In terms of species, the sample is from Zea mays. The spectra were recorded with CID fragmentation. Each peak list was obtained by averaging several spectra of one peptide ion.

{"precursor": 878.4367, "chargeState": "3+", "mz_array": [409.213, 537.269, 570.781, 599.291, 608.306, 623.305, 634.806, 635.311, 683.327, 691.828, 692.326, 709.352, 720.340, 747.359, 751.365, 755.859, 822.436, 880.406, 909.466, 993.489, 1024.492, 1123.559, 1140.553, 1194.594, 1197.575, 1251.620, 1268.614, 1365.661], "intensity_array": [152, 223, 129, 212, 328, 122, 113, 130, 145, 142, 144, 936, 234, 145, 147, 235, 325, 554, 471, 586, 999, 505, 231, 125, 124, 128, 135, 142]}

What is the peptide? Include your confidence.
{"GLLHSDQELFGAGGGAVDSITAQYAR": "very high"}

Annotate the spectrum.
409.213 y_3 | 537.269 y_4 | 570.781 b_10++ | 599.291 b_11++ | 608.306 y_5 | 623.305 b_6 | 634.806 b_12++ | 635.311 b_12++ 13C | 683.327 y_14++ | 691.828 b_14++ | 692.326 y_6-NH3 | 709.352 y_6 | 720.340 b_15++ | 747.359 y_16++ | 751.365 b_7 | 755.859 b_16++ | 822.436 y_7 | 880.406 b_8 | 909.466 y_8 | 993.489 b_9 | 1024.492 y_9 | 1123.559 y_10 | 1140.553 b_10 | 1194.594 y_11 | 1197.575 b_11 | 1251.620 y_12 | 1268.614 b_12 | 1365.661 y_14

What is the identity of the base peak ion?
m/z 1024.492: y_9, the last 9 residues (DSITAQYAR), charge 1+.

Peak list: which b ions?
b6, b7, b8, b9, b10, b11, b12, b14, b15 and b16.

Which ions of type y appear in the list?
y3, y4, y5, y6, y7, y8, y9, y10, y11, y12, y14 and y16.

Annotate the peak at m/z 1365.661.
The ion y_14 gives the peak at m/z 1365.661; it corresponds to the last 14 residues (GGGAVDSITAQYAR), charge 1+.